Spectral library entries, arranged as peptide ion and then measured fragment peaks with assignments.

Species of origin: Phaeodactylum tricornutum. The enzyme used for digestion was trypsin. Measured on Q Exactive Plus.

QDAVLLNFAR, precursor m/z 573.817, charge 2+
'83.061': 46,
'84.045': 155 = imm. Q-NH3,
'84.081': 94,
'86.097': 999 = imm. L/I,
'87.056': 25 = imm. N,
'88.040': 29 = imm. D,
'101.071': 133 = a1,
'102.055': 42,
'110.071': 55,
'112.087': 30 = imm. R-NH3,
'115.087': 21,
'120.081': 191 = imm. F,
'127.086': 34,
'129.066': 21,
'129.102': 136,
'130.065': 30,
'130.086': 39,
'136.075': 131,
'141.102': 22,
'143.117': 115 = internal AV-CO,
'147.112': 72,
'154.097': 23,
'155.081': 31,
'157.133': 34,
'158.092': 42 = y1-NH3,
'159.076': 27 = internal DA-CO,
'159.091': 61,
'170.059': 22,
'171.112': 60 = internal AV,
'173.128': 65,
'175.118': 264 = y1,
'181.060': 67,
'183.149': 60,
'185.164': 125 = internal VL-CO,
'187.071': 32 = internal DA,
'187.143': 36,
'197.128': 21,
'198.087': 122,
'199.072': 31,
'199.108': 23,
'199.180': 46 = internal LL-CO,
'201.123': 66,
'209.055': 27,
'211.143': 45,
'213.159': 70 = internal VL,
'215.139': 31,
'216.097': 57 = a2,
'221.091': 50,
'226.082': 185 = b2-H2O,
'227.065': 80 = b2-NH3,
'227.175': 22 = internal LL,
'228.133': 44 = internal LN,
'234.124': 28 = internal NF-CO,
'244.092': 160 = b2,
'244.164': 53,
'246.155': 40 = y2,
'252.097': 28,
'260.196': 22,
'262.118': 30 = internal NF,
'270.108': 29,
'286.139': 40 = internal DAV,
'297.118': 143 = b3-H2O,
'298.101': 70 = b3-NH3,
'315.129': 187 = b3,
'341.217': 40 = internal LLN,
'351.164': 55,
'354.204': 39,
'368.192': 73,
'369.175': 170,
'375.201': 26 = internal LNF,
'376.195': 39 = y3-NH3,
'393.222': 50 = y3,
'396.186': 84 = b4-H2O,
'397.170': 126 = b4-NH3,
'407.757': 23,
'442.266': 28,
'475.287': 23,
'490.238': 45 = y4-NH3,
'500.243': 40,
'507.266': 235 = y4,
'509.270': 38 = b5-H2O,
'564.810': 186 = prec-H2O++,
'603.325': 28 = y5-NH3,
'604.363': 48,
'610.354': 44,
'620.350': 398 = y5,
'668.392': 25,
'670.351': 62,
'691.369': 22,
'707.407': 87,
'716.407': 27 = y6-NH3,
'733.432': 632 = y6,
'814.500': 114,
'820.402': 29,
'832.500': 181 = y7,
'898.459': 101,
'903.537': 237 = y8,
'933.486': 58,
'934.477': 25,
'1018.565': 79 = y9
Estimated probability: 99%